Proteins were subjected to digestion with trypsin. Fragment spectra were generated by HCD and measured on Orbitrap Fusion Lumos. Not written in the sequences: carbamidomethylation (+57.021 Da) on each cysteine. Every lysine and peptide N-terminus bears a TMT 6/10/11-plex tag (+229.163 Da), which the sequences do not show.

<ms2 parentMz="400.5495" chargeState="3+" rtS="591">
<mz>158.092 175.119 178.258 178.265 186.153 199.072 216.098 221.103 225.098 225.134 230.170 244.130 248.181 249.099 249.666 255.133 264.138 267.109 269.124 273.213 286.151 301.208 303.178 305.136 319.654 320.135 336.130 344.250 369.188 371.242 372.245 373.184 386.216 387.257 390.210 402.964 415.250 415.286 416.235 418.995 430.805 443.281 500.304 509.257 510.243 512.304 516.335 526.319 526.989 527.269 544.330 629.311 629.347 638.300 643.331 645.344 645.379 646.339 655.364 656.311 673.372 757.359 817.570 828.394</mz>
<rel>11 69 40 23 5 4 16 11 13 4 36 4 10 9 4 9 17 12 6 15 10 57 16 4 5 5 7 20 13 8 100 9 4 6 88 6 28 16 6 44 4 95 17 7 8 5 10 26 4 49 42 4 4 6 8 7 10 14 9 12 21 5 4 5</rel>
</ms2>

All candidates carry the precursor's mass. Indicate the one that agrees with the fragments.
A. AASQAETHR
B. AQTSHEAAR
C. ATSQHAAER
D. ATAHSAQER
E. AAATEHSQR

Answer: E, AAATEHSQR.

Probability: 99%
Annotated peaks: 158.092 (y1-NH3); 175.119 (y1); 216.098 (internal SQ); 225.098 (internal HS); 230.170 (intact tag); 244.130 (internal AAT); 249.099 (internal EH-H2O); 255.133 (y4-H2O 2+); 264.138 (y4 2+); 267.109 (internal EH); 273.213 (a1); 286.151 (y2-NH3); 301.208 (b1); 303.178 (y2); 319.654 (y5-H2O 2+); 344.250 (a2); 372.245 (b2); 373.184 (y3-NH3); 390.210 (y3); 415.286 (a3); 443.281 (b3); 509.257 (y4-H2O); 510.243 (y4-NH3); 516.335 (a4); 526.319 (b4-H2O); 527.269 (y4); 544.330 (b4); 638.300 (y5-H2O); 645.379 (a5); 655.364 (b5-H2O); 656.311 (y5); 673.372 (b5); 757.359 (y6); 828.394 (y7)